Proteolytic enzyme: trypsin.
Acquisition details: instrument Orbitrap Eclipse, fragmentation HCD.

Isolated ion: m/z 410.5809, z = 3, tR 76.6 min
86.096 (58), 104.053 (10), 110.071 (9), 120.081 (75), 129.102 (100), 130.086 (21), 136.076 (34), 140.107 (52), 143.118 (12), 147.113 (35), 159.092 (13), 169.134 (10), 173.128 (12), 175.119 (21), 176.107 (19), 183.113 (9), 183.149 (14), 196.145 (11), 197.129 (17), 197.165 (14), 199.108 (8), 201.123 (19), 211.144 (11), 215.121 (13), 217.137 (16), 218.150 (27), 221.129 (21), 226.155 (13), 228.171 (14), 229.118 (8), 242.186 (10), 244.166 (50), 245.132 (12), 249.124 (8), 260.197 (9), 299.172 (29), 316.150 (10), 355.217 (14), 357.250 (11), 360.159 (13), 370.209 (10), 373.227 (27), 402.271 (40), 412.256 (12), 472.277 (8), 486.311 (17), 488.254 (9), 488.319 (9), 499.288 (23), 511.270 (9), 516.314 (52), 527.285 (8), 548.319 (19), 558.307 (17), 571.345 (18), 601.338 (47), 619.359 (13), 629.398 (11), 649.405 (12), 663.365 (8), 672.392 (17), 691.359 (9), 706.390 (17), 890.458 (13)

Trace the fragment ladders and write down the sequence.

The precursor has m/z 410.5809 and charge 3+, which gives a neutral mass of 1228.721 Da.

Reading from the C-terminal end, the y series starts at water plus a proton (19.018):
y1 147.113: +128.095 = K
y2 218.150: +71.037 = A
y? 402.271: +184.121 = possibly A + L/I
y? 516.314: +114.043 = N
y? 629.398: +113.084 = L/I
MH+ exceeds the last y ion by 600.33, corresponding to an open gap

The b series is read from the N-terminus and starts from a proton (1.007):
b2 242.186: +241.179 = possibly K + L/I
b3 373.227: +131.041 = M
b4 486.311: +113.084 = L/I
b5 601.338: +115.027 = D

What the steps support is (241.179 Da)MLDLN(184.121 Da)AK; they leave the rest open. L is written for L/I.

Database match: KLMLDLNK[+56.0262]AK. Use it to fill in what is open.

Gap 241.179 -> KL (241.179)
Gap 184.121 -> K[+56.0262] (184.121)
Calculated mass 1228.721 Da; observed 1228.721 Da.

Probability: 90%
Assignments:
imm L/I	86.096
imm M	104.053
y1-H2O+	129.102
y1-NH3+	130.086
y1+	147.113
y2-NH3+	201.123
y2+	218.150
b2+	242.186
b3-H2O+	355.217
internal-MLD	360.159
internal-NK[+56.0262]A	370.209
b3+	373.227
y3+	402.271
internal-LNK[+56.0262]	412.256
b4+	486.311
y4-NH3+	499.288
y4+	516.314
internal-DLNK[+56.0262]	527.285
b5+	601.338
y5+	629.398